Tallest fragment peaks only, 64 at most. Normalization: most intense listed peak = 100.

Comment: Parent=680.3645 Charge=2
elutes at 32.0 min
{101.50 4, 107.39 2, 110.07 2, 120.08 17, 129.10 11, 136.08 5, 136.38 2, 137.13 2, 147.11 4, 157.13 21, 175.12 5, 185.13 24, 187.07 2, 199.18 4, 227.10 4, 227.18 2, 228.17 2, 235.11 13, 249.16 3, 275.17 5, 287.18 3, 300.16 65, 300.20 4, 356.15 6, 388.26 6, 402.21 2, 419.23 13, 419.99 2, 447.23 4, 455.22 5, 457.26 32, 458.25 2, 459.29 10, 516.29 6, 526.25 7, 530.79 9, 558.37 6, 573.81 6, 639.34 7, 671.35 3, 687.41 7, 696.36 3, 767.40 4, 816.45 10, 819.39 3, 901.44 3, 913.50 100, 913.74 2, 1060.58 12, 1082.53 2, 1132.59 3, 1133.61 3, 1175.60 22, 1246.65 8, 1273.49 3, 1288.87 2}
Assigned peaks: 147.11 is y1 +K | 275.17 is y3 +GA | 388.26 is y4 +L | 459.29 is y5 +A | 558.37 is y6 +V | 687.41 is y7 +E | 816.45 is y8 +E | 913.50 is y9 +P | 457.26 is y9²⁺ | 1060.58 is y10 +F | 530.79 is y10²⁺ | 1175.60 is y11 +D | 1246.65 is y12 +A | 185.13 is b2 +LA | 300.16 is b3 +D | 447.23 is b4 +F | 901.44 is b8 | 129.10 is y1-H2O | 157.13 is a2 | 419.23 is a4 | 187.07 is AD internal | 227.10 is PE internal | 356.15 is PEE internal | 455.22 is PEEV internal | 526.25 is PEEVA internal | 639.34 is PEEVAL internal | 120.08 is imm. F
Proposed sequence: LADFPEEVALGAK (secure)
Elemental formula: C62H98N14O20
Error: +4.6 ppm
Share of listed intensity explained: 81%
Backbone bonds with an ion: 11 of 12
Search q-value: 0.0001
Protein: Arginine--tRNA ligase (argS, A0A1M6KBN1)

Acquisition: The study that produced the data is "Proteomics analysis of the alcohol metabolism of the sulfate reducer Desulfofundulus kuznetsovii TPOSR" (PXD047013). Material from Desulfofundulus sp. TPOSR was analysed. Recorded for this sample: strain: TPOSR (DSM 110707); genome: GCF_011393055.1; material: cells; treatment: lactate (20 mM) as electron donor; time: mid-exponential phase. The protease used was trypsin. Spectra were acquired by HCD fragmentation; the instrument was Orbitrap Exploris 480.